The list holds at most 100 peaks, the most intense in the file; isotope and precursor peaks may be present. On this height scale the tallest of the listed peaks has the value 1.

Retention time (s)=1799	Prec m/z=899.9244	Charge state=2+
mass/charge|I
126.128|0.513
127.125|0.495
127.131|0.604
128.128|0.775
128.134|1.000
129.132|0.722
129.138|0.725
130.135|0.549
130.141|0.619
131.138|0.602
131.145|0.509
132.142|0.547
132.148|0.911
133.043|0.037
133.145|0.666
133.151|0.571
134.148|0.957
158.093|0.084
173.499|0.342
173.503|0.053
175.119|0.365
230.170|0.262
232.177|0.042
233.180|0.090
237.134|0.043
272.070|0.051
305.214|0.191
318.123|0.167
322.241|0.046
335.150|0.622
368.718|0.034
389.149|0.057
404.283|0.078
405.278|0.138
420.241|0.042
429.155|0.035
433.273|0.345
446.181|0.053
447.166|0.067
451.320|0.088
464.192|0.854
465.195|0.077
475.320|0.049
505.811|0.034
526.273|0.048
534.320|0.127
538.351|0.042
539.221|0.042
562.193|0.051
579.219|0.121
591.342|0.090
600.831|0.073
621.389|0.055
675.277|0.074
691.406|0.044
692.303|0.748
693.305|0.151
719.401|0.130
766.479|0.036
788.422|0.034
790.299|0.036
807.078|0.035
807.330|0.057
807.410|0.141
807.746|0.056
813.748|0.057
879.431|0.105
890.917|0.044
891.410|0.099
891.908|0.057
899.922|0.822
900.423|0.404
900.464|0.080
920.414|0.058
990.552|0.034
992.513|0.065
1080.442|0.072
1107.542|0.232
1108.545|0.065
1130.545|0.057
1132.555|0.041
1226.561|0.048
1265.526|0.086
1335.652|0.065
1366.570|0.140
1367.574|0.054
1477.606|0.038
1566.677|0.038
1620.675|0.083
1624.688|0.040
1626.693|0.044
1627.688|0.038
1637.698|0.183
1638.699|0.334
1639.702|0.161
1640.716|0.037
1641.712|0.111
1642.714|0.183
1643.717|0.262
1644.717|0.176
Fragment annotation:
mz,ion
126.13,reporter ion
127.13,reporter ion
127.13,reporter ion
128.13,reporter ion
128.13,reporter ion
129.13,reporter ion
129.14,reporter ion
130.14,reporter ion
130.14,reporter ion
131.14,reporter ion
131.15,reporter ion
132.14,reporter ion
132.15,reporter ion
133.04,C(cam) immonium
133.15,reporter ion
133.15,reporter ion
134.15,reporter ion
158.09,y1-NH3
175.12,y1
305.21,cleaved tag
318.12,y2-NH3
335.15,y2
389.15,internal C[+57.0215]LD
405.28,a1
433.27,b1
446.18,y3-H2O
447.17,y3-NH3
464.19,y3
465.20,y3 13C
534.32,b2
562.19,y4-NH3
579.22,y4
591.34,b3
675.28,y5-NH3
691.41,a4
692.30,y5
693.31,y5 13C
719.40,b4
790.30,y6-NH3
807.33,y6
879.43,b5
890.92,precursor-H2O(2+)
891.41,precursor-NH3(2+)
891.91,precursor-NH3(2+) 13C
899.92,precursor(2+)
900.42,precursor(2+) 13C
920.41,y7
992.51,b6
1080.44,y8
1107.54,b7
1108.55,b7 13C
1265.53,y10
1335.65,b9
1366.57,y11
1367.57,y11 13C
Best candidate: [+304.2071]-QTGQC[+57.0215]LDIDEC[+57.0215]R - 99%
Modified residues: a TMTpro tag on the N-terminus, carbamidomethylation on C5 and carbamidomethylation on C11
Molecular formula: C65[13C]7H120N20[15N]2O27S2
Theoretical neutral mass: 1797.8310 Da
Mass error: +1.8 ppm
Explained intensity: 82%
Bond coverage: 11 of 11
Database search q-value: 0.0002
Taxon: Rattus norvegicus
Precursor neutral mass: 1797.834 Da
Order not shown by the fragments: none

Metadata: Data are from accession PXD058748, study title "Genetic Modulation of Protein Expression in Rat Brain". Taxonomy: Rattus norvegicus. Conditions of this sample: material: whole brain. Protease used: trypsin. These are HCD spectra acquired on Orbitrap Fusion.